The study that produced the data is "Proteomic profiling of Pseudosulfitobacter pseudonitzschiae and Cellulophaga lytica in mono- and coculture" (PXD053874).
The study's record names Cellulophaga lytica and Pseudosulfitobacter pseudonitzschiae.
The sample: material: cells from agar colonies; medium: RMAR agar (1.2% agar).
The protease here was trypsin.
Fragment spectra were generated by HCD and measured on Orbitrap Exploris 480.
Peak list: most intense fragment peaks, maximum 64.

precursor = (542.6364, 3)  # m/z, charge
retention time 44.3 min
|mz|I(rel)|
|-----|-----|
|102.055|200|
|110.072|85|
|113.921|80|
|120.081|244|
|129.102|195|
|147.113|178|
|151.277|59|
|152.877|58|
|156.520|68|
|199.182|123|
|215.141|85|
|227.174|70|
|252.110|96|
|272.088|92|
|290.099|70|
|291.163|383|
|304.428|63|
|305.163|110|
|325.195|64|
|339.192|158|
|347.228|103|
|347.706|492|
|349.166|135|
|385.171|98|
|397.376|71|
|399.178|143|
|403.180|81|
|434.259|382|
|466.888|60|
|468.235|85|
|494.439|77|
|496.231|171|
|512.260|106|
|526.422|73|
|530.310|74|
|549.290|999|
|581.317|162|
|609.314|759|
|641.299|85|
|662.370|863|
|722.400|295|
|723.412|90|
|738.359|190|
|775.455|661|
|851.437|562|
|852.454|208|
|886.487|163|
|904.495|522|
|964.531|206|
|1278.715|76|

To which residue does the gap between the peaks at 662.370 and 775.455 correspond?
The gap equals 113.085 and corresponds to leucine or isoleucine (L/I), which has a residue mass of 113.084.

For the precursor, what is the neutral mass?
The neutral mass is 1624.887 Da, from (m/z − 1.00728) × 3.

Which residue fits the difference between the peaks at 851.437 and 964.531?
Spacing 113.094 -> leucine or isoleucine (L/I), residue mass 113.084.

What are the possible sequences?
* LPHNFIELIDSSIK - 99%

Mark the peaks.
147.113 y1, 347.228 y3, 434.259 y4, 549.290 y5, 662.370 y6, 775.455 y7, 904.495 y8, 1278.715 y11, 609.314 b5, 305.163 b5²⁺, 722.400 b6, 851.437 b7, 964.531 b8, 129.102 y1-H2O, 886.487 y8-H2O, 530.310 b9-H2O²⁺, 581.317 a5, 199.182 int LI-CO, 227.174 int LI, 252.110 int HN, 272.088 int DSS-H2O, 290.099 int DSS, 399.178 int HNF, 403.180 int IDSS, 496.231 int PHNF, 512.260 int HNFI, 738.359 int PHNFIE, 102.055 imm. E, 110.072 imm. H, 120.081 imm. F